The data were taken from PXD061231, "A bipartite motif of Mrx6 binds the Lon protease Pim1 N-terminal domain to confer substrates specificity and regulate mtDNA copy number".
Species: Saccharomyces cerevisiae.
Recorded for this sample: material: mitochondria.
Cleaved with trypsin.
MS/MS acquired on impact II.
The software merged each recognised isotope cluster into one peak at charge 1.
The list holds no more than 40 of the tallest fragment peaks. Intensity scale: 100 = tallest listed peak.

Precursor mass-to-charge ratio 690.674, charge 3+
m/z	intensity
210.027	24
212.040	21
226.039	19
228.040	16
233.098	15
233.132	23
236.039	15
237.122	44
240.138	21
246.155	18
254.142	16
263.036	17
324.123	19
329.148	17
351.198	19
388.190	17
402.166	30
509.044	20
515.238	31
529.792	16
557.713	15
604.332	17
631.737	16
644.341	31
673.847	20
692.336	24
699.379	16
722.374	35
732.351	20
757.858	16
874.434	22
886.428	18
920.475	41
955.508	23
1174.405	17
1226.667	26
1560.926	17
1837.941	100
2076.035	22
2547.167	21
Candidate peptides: {"SAENLIASDLNGYSDPYLK": "possible, 60%"}
Annotation:
b4	402.17
b5	515.24
b7	699.38
y6	722.37